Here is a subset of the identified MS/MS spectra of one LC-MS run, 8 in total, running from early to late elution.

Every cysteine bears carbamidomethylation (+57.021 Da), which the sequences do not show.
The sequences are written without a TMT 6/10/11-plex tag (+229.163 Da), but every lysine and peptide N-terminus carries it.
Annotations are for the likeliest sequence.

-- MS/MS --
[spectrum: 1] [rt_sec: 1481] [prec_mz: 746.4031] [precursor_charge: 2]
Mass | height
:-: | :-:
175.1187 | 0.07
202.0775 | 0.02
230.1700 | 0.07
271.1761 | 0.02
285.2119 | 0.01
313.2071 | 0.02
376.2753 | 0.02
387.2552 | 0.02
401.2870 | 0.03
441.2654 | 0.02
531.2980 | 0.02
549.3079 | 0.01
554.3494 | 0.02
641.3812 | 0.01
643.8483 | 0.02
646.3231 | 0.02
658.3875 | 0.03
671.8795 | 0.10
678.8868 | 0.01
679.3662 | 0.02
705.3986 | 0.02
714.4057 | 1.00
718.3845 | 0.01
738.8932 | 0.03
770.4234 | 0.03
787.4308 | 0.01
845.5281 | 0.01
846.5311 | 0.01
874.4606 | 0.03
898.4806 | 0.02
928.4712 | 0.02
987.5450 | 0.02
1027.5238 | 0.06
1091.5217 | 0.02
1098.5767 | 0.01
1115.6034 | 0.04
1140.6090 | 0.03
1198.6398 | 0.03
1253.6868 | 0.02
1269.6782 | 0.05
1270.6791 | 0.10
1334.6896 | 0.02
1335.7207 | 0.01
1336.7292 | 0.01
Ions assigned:
- y1, 175.1187
- intact tag, 230.1700
- y2-NH3, 271.1761
- y3, 401.2870
- b2-CH4SO, 441.2654
- b3-CH4SO, 554.3494
- b4-CH4SO, 641.3812
- y5, 658.3875
- prec-CH4SO++, 714.4057
- b5-CH4SO, 770.4234
- y6, 787.4308
- y7, 874.4606
- b6-CH4SO, 898.4806
- y8, 987.5450
- b7-CH4SO, 1027.5238
- b7, 1091.5217
- y9-NH3, 1098.5767
- y9, 1115.6034
- b8-CH4SO, 1140.6090
- b9-CH4SO, 1253.6868
Peptide matches:
1. M[+15.9949]QLSEQEIIR (confidence 90%)
Mods: oxidation on M1 | Calculated monoisotopic mass: 1490.7966 Da | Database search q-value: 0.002

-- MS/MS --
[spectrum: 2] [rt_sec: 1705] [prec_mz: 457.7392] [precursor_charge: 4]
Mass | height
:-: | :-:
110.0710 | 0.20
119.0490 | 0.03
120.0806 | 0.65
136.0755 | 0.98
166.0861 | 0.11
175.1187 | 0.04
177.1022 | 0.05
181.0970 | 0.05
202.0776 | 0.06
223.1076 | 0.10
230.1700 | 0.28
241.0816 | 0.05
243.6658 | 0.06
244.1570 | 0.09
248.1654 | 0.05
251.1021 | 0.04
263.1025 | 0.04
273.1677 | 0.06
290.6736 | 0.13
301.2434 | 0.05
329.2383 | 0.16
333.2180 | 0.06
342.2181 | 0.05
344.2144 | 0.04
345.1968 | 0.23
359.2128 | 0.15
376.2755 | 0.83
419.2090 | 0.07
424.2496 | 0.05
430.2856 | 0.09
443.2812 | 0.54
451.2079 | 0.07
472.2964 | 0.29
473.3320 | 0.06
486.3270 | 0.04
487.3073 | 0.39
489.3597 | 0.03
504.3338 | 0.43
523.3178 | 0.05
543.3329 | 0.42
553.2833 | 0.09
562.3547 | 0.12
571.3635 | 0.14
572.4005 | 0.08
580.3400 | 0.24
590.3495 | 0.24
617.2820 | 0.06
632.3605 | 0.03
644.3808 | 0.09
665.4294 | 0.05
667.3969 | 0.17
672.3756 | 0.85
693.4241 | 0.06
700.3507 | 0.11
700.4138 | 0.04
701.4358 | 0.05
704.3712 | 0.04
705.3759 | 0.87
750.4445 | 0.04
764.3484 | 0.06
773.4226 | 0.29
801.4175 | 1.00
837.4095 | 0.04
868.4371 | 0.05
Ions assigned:
- H immonium, 110.0710
- F immonium, 120.0806
- y1, 175.1187
- intact tag, 230.1700
- b1, 345.1968
- y7-CH4SO++, 419.2090
- a2, 430.2856
- y7++, 451.2079
- y5-CH4SO, 553.2833
- b3, 571.3635
- y5, 617.2820
- y6-CH4SO, 700.3507
- b4, 700.4138
- y6, 764.3484
- y7-CH4SO, 837.4095
Peptide matches:
1. DLLEAGVHFGHM[+15.9949]TR (confidence 90%)
Mods: oxidation on M12 | Calculated monoisotopic mass: 1826.9300 Da | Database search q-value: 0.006

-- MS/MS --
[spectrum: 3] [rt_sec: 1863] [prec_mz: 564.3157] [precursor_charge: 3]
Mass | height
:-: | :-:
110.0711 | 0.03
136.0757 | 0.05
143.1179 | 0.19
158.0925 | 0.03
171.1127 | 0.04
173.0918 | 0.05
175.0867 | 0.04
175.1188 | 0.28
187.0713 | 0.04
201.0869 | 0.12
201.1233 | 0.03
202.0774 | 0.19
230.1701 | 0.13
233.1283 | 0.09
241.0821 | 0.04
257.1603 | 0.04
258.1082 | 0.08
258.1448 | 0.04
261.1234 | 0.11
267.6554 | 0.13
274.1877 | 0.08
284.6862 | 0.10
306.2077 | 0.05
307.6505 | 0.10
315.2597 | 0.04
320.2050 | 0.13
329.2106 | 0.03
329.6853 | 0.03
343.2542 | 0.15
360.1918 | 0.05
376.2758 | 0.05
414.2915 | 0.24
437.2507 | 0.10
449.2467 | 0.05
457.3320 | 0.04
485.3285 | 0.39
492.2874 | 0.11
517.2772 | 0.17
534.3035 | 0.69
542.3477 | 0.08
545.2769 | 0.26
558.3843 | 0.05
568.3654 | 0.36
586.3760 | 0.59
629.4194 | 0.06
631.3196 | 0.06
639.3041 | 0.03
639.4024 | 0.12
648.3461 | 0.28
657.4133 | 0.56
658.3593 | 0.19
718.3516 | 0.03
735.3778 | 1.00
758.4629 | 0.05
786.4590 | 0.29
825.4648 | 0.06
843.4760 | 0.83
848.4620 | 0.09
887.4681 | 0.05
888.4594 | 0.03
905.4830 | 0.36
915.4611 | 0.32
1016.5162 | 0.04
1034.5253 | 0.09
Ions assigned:
- Y immonium, 136.0757
- internal GI-CO, 143.1179
- y1-NH3, 158.0925
- internal GI, 171.1127
- internal AT, 173.0918
- y1, 175.1188
- internal EG, 187.0713
- internal AE, 201.0869
- internal IS, 201.1233
- intact tag, 230.1701
- internal PY-CO, 233.1283
- y2-NH3, 257.1603
- internal AEG, 258.1082
- internal GIS, 258.1448
- internal PY, 261.1234
- y4++, 267.6554
- y2, 274.1877
- a1, 315.2597
- b1, 343.2542
- internal PYV, 360.1918
- b2, 414.2915
- y3, 437.2507
- a3, 457.3320
- b3, 485.3285
- y4-NH3, 517.2772
- y4, 534.3035
- a4, 558.3843
- b4-H2O, 568.3654
- b4, 586.3760
- a5, 629.4194
- y5-NH3, 631.3196
- b5-H2O, 639.4024
- y5, 648.3461
- b5, 657.4133
- y6-NH3, 718.3516
- y6, 735.3778
- a6, 758.4629
- b6, 786.4590
- b7-H2O, 825.4648
- b7, 843.4760
- y7, 848.4620
- y8-H2O, 887.4681
- y8-NH3, 888.4594
- y8, 905.4830
- y9-H2O, 1016.5162
- y9, 1034.5253
Peptide matches:
1. LAATAEGISNPYVR (confidence 99%)
Mods: only the fixed ones | Calculated monoisotopic mass: 1689.9253 Da | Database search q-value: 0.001

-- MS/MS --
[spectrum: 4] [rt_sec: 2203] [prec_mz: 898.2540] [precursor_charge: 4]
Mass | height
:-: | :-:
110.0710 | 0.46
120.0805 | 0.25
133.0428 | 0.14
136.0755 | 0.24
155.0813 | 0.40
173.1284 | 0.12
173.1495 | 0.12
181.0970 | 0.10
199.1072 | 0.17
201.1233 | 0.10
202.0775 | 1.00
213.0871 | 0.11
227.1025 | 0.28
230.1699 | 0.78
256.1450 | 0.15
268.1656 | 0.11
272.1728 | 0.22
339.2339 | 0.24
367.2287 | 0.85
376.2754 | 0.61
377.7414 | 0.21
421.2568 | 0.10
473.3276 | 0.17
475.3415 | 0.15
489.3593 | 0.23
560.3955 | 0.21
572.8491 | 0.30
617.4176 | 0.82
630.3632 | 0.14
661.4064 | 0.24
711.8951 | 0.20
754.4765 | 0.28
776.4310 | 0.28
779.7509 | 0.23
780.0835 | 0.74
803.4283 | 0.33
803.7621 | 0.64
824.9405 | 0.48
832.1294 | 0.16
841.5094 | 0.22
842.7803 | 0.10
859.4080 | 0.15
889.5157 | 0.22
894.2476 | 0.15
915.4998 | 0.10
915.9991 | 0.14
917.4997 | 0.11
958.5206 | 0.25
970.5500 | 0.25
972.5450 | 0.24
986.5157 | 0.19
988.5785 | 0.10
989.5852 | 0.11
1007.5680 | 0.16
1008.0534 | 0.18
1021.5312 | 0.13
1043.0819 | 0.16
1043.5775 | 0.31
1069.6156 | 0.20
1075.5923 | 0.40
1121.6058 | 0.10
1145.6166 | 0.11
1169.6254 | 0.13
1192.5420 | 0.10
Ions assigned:
- H immonium, 110.0710
- F immonium, 120.0805
- intact tag, 230.1699
- a1, 339.2339
- b1, 367.2287
- y1, 376.2754
- y5++, 377.7414
- y6++, 421.2568
- y2, 489.3593
- y3, 560.3955
- y4, 617.4176
- y5, 754.4765
- b17+++, 779.7509
- b18+++, 803.4283
- b18+++ isotope, 803.7621
- y6, 841.5094
- b12++, 915.4998
- b12++ isotope, 915.9991
- y7, 970.5500
- b14++, 1007.5680
- b15++, 1043.0819
- b15++ isotope, 1043.5775
- y8, 1069.6156
Peptide matches:
1. HPFVTAENKFEALAAHDAIVESHGALK (confidence 90%)
Mods: only the fixed ones | Calculated monoisotopic mass: 3588.9661 Da | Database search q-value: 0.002 | Source protein: Fumarate hydratase class II (fumC, A0A411DP64) | Residues: 256-282

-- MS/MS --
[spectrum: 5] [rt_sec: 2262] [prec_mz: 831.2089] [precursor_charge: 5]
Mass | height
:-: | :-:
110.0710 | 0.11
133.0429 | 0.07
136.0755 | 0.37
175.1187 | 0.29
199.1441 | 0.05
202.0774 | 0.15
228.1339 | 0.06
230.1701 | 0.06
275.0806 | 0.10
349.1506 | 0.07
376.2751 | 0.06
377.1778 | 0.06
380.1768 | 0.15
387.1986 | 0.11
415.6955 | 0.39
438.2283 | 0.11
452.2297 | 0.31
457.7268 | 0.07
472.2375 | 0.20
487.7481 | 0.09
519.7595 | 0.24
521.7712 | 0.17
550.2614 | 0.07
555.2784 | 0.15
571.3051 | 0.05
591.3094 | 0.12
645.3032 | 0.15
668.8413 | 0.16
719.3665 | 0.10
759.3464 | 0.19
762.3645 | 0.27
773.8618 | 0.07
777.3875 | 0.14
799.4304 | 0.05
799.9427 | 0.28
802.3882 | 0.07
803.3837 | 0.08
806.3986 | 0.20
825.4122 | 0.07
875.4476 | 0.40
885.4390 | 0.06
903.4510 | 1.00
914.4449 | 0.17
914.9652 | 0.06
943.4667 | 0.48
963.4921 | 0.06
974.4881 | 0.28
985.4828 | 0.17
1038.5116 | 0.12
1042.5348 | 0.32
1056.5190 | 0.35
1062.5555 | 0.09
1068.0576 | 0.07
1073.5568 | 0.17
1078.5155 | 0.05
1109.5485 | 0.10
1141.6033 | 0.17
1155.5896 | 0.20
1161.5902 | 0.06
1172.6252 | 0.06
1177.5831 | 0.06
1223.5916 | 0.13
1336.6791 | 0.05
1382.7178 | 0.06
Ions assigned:
- H immonium, 110.0710
- C(cam) immonium, 133.0429
- y1, 175.1187
- internal VV, 199.1441
- internal NI, 228.1339
- intact tag, 230.1701
- internal CN, 275.0806
- y3, 377.1778
- y8++, 452.2297
- y9++, 487.7481
- y5, 591.3094
- b4, 645.3032
- y6, 719.3665
- b5, 759.3464
- y7, 806.3986
- y8-H2O, 885.4390
- y8, 903.4510
- b7, 943.4667
- y9, 974.4881
- b8, 1042.5348
- y21++, 1068.0576
- y10, 1073.5568
- b9, 1141.6033
- y11-NH3, 1155.5896
- y11, 1172.6252
Peptide matches:
1. DANDNAIVVCNMENIDPVGVHTGDSIVVAPSQTLSDR (confidence 90%)
Mods: only the fixed ones | Calculated monoisotopic mass: 4151.0102 Da | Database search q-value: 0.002

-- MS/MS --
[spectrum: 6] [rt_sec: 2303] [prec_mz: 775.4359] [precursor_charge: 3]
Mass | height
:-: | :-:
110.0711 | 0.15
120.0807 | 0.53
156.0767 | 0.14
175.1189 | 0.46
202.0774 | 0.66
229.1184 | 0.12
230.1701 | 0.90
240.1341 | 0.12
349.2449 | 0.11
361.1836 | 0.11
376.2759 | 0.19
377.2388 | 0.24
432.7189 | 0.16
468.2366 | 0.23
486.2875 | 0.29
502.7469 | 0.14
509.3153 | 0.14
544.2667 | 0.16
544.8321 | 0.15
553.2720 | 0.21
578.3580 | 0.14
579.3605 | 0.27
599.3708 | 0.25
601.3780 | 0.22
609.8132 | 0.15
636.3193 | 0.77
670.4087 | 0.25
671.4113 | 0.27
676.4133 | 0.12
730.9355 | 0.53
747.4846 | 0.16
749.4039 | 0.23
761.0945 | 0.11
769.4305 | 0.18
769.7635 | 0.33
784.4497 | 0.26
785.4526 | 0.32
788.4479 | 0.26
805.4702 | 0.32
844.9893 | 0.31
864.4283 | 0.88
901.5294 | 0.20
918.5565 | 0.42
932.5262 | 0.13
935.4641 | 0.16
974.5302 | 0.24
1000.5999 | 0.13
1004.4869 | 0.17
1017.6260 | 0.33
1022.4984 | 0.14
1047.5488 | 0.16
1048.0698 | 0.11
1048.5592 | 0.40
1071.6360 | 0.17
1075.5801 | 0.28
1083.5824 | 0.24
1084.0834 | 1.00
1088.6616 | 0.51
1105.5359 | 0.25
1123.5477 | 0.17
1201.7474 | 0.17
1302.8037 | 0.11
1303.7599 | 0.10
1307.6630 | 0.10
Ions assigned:
- F immonium, 120.0807
- y1, 175.1189
- internal DL, 229.1184
- intact tag, 230.1701
- a1, 349.2449
- y3, 361.1836
- b1, 377.2388
- y7++, 509.3153
- y8++, 544.8321
- y9++, 601.3780
- b4, 636.3193
- y12++, 730.9355
- b5, 749.4039
- prec-H2O+++, 769.4305
- prec-NH3+++, 769.7635
- y13++, 788.4479
- y5, 805.4702
- y14++, 844.9893
- b6, 864.4283
- y6-NH3, 901.5294
- y6, 918.5565
- b7, 935.4641
- y17++, 974.5302
- y7-NH3, 1000.5999
- b8-H2O, 1004.4869
- y7, 1017.6260
- b8, 1022.4984
- y8-NH3, 1071.6360
- b17++, 1075.5801
- y8, 1088.6616
- b9-H2O, 1105.5359
- b9, 1123.5477
- y9, 1201.7474
- y10, 1302.8037
- b11, 1307.6630
Peptide matches:
1. FGSDLDASTLAVISKGER (confidence 99%)
Mods: only the fixed ones | Calculated monoisotopic mass: 2323.2789 Da | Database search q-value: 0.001 | Source protein: ATP synthase subunit alpha (atpA, A0A5R9PUY3) | Residues: 423-440

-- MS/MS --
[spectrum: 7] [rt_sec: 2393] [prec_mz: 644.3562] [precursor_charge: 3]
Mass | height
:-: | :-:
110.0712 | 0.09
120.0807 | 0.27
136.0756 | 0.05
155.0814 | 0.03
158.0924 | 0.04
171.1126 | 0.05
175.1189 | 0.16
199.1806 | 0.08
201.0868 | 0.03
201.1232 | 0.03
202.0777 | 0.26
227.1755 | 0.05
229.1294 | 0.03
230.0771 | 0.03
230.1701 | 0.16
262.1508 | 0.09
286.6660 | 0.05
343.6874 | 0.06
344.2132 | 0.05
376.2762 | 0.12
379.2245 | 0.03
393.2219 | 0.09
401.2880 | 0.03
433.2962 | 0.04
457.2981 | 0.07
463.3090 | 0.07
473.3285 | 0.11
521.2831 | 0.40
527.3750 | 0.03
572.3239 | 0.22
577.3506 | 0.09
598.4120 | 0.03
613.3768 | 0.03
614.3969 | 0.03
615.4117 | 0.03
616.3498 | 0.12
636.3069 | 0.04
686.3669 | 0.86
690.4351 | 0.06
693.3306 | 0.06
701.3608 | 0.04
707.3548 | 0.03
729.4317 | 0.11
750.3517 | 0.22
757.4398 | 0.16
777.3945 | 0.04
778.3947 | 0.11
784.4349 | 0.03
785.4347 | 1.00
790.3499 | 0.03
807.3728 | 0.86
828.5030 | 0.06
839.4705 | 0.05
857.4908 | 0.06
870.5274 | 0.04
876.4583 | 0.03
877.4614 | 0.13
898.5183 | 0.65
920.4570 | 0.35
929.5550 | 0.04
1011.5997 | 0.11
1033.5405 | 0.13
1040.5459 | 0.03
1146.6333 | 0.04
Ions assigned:
- F immonium, 120.0807
- y1-NH3, 158.0924
- internal LG, 171.1126
- y1, 175.1189
- internal LI-CO, 199.1806
- internal LI, 227.1755
- y2-NH3, 229.1294
- internal DN, 230.0771
- intact tag, 230.1701
- b1, 344.2132
- b2, 457.2981
- y5, 521.2831
- b3, 572.3239
- y6, 636.3069
- b4, 686.3669
- y7, 693.3306
- y8, 750.3517
- a5, 757.4398
- b5, 785.4347
- y9-NH3, 790.3499
- y9, 807.3728
- a6, 870.5274
- b6, 898.5183
- y10, 920.4570
- b7, 1011.5997
- y11, 1033.5405
- y12, 1146.6333
Peptide matches:
1. NIDNVLILGGGDGFAAR (confidence 99%)
Mods: only the fixed ones | Calculated monoisotopic mass: 1930.0475 Da | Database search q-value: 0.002 | Source protein: Polyamine aminopropyltransferase (speE, A0A411DND5) | Residues: 284-300

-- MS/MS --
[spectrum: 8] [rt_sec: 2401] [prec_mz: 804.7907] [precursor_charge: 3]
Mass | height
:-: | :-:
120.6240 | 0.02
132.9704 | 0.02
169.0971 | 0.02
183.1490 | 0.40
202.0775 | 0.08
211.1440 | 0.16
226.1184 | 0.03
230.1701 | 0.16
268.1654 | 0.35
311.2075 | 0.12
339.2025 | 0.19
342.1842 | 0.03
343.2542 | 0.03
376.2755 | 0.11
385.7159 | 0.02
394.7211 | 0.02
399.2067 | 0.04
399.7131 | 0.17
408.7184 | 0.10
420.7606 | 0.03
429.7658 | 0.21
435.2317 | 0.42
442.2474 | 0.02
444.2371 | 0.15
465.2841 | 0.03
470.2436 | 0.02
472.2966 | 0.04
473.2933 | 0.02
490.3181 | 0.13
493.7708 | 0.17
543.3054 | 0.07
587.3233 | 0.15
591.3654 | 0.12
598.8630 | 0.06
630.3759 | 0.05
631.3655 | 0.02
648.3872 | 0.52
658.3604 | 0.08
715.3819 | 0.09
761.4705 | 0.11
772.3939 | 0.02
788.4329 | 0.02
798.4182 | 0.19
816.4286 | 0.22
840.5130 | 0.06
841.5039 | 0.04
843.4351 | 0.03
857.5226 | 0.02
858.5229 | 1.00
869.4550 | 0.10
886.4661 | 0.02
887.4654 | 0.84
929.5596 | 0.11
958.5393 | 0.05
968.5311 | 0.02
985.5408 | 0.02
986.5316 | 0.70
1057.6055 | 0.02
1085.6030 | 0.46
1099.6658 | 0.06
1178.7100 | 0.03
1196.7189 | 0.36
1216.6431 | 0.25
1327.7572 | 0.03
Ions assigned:
- internal AP, 169.0971
- internal PL-CO, 183.1490
- internal PL, 211.1440
- internal GAP, 226.1184
- intact tag, 230.1701
- internal PLG, 268.1654
- internal PLGA, 339.2025
- internal MPL, 342.1842
- b1, 343.2542
- y1, 376.2755
- internal MPLG, 399.2067
- y6-H2O++, 420.7606
- y6++, 429.7658
- y7++, 465.2841
- b2, 472.2966
- y2-NH3, 473.2933
- y2, 490.3181
- b3, 587.3233
- y3, 591.3654
- y10++, 598.8630
- y4-H2O, 630.3759
- y4-NH3, 631.3655
- y4, 648.3872
- b4, 658.3604
- b5, 715.3819
- y5, 761.4705
- a6, 788.4329
- b6-H2O, 798.4182
- b6, 816.4286
- y6-H2O, 840.5130
- y6-NH3, 841.5039
- y6, 858.5229
- b7-H2O, 869.4550
- b7, 887.4654
- y7, 929.5596
- a8, 958.5393
- b8-H2O, 968.5311
- b8, 986.5316
- a9, 1057.6055
- b9, 1085.6030
- y9, 1099.6658
- y10-H2O, 1178.7100
- y10, 1196.7189
- b10, 1216.6431
- y11, 1327.7572
Peptide matches:
1. LEDAGTAVVMPLGAPIGTNK (confidence 99%)
Mods: only the fixed ones | Calculated monoisotopic mass: 2411.3500 Da | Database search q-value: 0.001

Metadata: organism=Chryseobacterium sp. P567. Sample conditions: strain: WX1; material: cells; time: 24 h; medium: doxycycline degradation medium. Cleaved with trypsin. The peptide ions were fragmented by HCD; the mass spectrometer was Orbitrap Exploris 480.